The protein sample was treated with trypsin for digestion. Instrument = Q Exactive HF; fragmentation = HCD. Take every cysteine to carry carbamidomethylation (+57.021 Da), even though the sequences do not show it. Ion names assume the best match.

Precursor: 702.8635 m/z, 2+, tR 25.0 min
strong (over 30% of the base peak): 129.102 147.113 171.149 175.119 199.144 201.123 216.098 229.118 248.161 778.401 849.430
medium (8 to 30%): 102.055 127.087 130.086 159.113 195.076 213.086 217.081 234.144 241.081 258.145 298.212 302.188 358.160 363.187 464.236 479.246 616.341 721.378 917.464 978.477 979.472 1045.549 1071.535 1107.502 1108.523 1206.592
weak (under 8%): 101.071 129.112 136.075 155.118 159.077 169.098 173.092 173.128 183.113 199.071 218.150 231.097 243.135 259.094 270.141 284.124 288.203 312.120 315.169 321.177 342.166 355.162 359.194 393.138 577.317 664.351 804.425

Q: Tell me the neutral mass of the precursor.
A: Computed: 1403.712 Da. Method: (m/z − 1.00728) × 2.

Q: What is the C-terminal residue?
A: K = lysine.

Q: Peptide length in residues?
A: 14 residues.

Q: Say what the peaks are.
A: 147.113 = y1 +K, 248.161 = y2 +T, 363.187 = y3 +D, 464.236 = y4 +T, 577.317 = y5 +I, 664.351 = y6 +S, 721.378 = y7 +G, 778.401 = y8 +G, 849.430 = y9 +A, 978.477 = y10 +E, 1107.502 = y11 +E, 1206.592 = y12 +V, 199.144 = b2 +VV, 298.212 = b3 +V, 129.102 = y1-H2O, 130.086 = y1-NH3, 171.149 = a2, 173.128 = internal SI-CO, 183.113 = internal SI-H2O, 199.071 = internal TD-H2O, 201.123 = internal SI, 217.081 = internal TD, 229.118 = internal VE, 231.097 = internal EE-CO, 241.081 = internal EE-H2O, 258.145 = internal GSI, 259.094 = internal EE, 315.169 = internal GGSI, 358.160 = internal VEE, 359.194 = internal GSIT, 102.055 = imm(E), 979.472 = y10 13C

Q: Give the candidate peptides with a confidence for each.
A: VVVEEAGGSITDTK [99%]